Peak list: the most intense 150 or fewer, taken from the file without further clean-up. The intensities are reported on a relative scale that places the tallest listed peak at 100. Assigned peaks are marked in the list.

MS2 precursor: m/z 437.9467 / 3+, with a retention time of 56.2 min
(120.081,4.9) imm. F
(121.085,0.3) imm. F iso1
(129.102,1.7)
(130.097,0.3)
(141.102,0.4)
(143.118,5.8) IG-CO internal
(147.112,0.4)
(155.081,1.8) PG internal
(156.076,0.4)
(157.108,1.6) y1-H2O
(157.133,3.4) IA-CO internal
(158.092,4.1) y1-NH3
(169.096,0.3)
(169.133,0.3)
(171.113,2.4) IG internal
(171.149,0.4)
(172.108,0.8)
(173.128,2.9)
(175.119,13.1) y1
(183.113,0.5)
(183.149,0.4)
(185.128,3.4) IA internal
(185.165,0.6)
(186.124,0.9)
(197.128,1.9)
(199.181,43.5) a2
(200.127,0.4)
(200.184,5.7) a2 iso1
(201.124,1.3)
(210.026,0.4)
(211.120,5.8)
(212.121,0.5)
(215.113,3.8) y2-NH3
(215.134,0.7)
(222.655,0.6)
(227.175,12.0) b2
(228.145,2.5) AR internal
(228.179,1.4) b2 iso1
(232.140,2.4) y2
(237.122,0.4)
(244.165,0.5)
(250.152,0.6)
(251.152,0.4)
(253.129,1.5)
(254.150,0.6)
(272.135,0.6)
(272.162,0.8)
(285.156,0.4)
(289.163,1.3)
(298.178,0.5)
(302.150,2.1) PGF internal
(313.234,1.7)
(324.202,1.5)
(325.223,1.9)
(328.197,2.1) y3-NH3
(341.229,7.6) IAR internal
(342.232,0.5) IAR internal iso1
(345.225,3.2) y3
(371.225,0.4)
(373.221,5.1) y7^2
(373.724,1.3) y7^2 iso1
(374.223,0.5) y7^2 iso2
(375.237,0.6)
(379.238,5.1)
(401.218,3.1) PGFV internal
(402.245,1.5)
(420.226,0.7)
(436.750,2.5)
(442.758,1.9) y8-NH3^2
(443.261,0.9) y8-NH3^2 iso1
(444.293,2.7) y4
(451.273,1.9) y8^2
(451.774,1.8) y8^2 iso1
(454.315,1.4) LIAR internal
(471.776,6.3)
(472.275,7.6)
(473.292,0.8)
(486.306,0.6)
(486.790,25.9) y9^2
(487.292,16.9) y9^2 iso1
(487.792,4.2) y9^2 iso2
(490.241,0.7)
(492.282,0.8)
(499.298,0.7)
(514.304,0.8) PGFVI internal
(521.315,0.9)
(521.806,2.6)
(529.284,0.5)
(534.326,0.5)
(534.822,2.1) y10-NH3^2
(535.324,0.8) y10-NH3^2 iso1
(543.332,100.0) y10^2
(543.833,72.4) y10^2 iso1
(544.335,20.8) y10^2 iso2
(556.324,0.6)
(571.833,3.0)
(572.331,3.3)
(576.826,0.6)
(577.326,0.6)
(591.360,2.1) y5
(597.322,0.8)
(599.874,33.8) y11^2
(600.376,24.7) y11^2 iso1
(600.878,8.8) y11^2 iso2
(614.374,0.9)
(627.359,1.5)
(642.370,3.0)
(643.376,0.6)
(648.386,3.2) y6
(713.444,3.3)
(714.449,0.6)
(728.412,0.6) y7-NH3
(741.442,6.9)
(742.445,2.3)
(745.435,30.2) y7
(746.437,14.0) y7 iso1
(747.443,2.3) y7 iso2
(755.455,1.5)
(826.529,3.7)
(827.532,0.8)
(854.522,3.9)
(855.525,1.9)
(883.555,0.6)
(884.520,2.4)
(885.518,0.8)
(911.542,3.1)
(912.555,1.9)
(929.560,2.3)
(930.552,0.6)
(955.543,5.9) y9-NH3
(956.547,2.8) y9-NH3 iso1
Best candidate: LLIARPGFVIGR
ID confidence: 0.99
Mods: none | Elemental formula: C62H106N18O13 | Precursor error: -0.3 ppm | Intensity explained: 81% | Bond coverage: 11 of 11 | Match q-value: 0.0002 | Taxon: Mycobacterium tuberculosis | Order not fixed by the main ion series: none

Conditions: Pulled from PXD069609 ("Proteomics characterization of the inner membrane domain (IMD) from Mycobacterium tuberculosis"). organism=Mycobacterium tuberculosis TBR27. Membrane fractions pelleted, SDS-PAGE short run, in-gel trypsin digestion; nanoLC on C18 column, 150 min gradient, Q Exactive DDA, HCD. Digestion enzyme: trypsin. Measured on Q Exactive.